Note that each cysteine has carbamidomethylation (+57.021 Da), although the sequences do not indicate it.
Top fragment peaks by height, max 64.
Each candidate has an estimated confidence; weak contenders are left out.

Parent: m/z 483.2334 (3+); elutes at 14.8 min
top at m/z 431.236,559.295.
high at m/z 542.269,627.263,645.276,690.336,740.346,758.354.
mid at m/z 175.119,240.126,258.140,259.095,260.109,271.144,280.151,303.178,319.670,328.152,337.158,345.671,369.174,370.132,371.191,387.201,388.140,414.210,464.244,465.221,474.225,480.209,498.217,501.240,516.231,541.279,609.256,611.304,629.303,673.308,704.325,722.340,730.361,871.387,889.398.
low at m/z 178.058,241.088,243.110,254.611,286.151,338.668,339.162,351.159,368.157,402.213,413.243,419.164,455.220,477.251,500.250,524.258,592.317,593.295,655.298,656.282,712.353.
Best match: EKEEELMQQQR 0.99
Chemical formula: C58H98N18O23S
Calculated mass: 1446.6773 Da
Precursor error: +0.7 ppm
Share of listed intensity explained: 70%
Bonds covered: 7 of 10
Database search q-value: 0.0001
Source protein: Splicing factor Cactin (TGME49_244380, S8GPP8)
Taxon: Toxoplasma gondii
Precursor neutral mass: 1446.678 Da
Stretches of unproven order: E1-E4
Assigned peaks:
175.119: y1
303.178: y2
431.236: y3
559.295: y4
280.151: y4²⁺
690.336: y5
345.671: y5²⁺
402.213: y6²⁺
516.231: b4
645.276: b5
758.354: b6
889.398: b7
286.151: y2-NH3
414.210: y3-NH3
542.269: y4-NH3
673.308: y5-NH3
337.158: y5-NH3²⁺
369.174: b3-H2O
498.217: b4-H2O
627.263: b5-H2O
740.346: b6-H2O
871.387: b7-H2O
730.361: a6
260.109: internal MQ

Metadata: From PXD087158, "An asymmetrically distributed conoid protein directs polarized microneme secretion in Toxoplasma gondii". The biological material was derived from Toxoplasma gondii ME49. Conditions of this sample: extract: streptavidin enrichment of biotinylated proteins, in-gel tryptic digest. The proteins had been digested by trypsin.